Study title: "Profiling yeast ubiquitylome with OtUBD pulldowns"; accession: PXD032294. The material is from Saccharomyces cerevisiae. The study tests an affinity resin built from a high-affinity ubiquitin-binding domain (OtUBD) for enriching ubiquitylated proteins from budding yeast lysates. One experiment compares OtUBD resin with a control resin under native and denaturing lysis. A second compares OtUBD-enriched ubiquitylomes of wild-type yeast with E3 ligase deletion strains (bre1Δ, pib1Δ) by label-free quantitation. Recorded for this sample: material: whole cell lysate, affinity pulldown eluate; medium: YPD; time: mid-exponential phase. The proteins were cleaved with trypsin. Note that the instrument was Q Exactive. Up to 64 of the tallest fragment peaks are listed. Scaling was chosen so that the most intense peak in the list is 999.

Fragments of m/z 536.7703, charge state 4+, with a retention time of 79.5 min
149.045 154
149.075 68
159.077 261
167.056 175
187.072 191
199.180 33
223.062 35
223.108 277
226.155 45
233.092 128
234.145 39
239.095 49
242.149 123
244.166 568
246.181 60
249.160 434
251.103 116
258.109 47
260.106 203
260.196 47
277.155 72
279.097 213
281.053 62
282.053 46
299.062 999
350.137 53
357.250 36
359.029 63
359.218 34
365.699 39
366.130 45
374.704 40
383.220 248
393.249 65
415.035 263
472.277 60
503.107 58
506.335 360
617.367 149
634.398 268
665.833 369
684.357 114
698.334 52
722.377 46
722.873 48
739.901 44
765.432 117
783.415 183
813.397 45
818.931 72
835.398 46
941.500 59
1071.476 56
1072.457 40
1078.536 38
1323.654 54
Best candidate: ASYDAASSSLLHKEPDEVPK - 99%
Formula: C93H146N24O34
Calculated monoisotopic mass: 2143.0433 Da
Bonds covered: 9 of 19
Protein match: Biotin--protein ligase (BPL1, P48445)
Position in protein: 326-345
Neutral mass: 2143.052 Da
Ions assigned:
m/z 244.17: y2
m/z 159.08: b2
m/z 783.42: y14²⁺
m/z 684.36: y6
m/z 818.93: y15²⁺
m/z 472.28: y4
m/z 941.50: y8
m/z 226.16: y2-H2O
m/z 813.40: y7
m/z 739.90: y13²⁺